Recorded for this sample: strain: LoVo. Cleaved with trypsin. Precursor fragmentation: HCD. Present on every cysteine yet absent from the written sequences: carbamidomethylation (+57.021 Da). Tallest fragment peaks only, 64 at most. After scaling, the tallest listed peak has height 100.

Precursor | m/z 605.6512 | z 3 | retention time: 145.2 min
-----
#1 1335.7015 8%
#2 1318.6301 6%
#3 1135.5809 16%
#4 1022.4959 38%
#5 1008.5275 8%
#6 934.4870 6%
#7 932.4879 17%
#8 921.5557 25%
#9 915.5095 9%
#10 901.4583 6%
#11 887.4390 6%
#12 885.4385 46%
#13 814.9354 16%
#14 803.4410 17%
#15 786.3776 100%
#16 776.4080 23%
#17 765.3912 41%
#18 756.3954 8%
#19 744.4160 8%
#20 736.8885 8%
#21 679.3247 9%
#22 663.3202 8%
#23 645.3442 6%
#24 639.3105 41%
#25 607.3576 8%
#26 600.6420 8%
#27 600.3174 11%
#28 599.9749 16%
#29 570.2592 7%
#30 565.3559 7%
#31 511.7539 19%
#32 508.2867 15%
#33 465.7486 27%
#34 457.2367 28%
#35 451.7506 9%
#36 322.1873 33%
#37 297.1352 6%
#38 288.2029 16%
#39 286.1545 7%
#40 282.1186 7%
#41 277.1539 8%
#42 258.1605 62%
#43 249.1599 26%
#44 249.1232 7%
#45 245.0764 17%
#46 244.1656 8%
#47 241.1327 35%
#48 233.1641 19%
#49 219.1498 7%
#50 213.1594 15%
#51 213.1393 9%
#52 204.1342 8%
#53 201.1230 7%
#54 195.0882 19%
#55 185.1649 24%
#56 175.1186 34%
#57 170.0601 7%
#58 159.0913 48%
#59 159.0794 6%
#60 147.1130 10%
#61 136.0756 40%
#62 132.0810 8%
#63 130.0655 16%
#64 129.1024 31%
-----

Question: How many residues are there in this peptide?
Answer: It has 15 residues.

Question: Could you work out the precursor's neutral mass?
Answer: 1813.932 Da, where the mass equals 3 times (m/z − 1.00728).

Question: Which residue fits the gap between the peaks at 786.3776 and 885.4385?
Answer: Peak-to-peak difference 99.0609; matches valine (V), residue mass 99.0684.

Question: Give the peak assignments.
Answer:
| m/z | ion |
|---|---|
| 175.1186 | y1 |
| 322.1873 | y2 |
| 639.3105 | y5 |
| 786.3776 | y6 |
| 885.4385 | y7 |
| 1022.4959 | y8 |
| 511.7539 | y8++ |
| 1135.5809 | y9 |
| 1335.7015 | y11 |
| 736.8885 | y12++ |
| 765.3912 | y13++ |
| 814.9354 | y14++ |
| 286.1545 | b2 |
| 465.7486 | b8++ |
| 756.3954 | y13-H2O++ |
| 258.1605 | a2 |
| 599.9749 | p-NH3+++ |
| 195.0882 | internal GH |
| 201.1230 | internal SL |
| 282.1186 | internal GHS |
| 159.0913 | immonium W |

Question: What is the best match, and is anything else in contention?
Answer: WVGHSLLHVFSTEFR
Probability correct: 99%

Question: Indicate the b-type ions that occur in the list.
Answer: b2 and b8.

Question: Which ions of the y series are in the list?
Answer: y1, y2, y5, y6, y7, y8, y9, y11, y12, y13 and y14.

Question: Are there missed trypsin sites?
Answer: None.

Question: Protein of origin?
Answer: Pseudouridylate synthase RPUSD2 (RPUSD2, Q8IZ73), residues 157 to 171.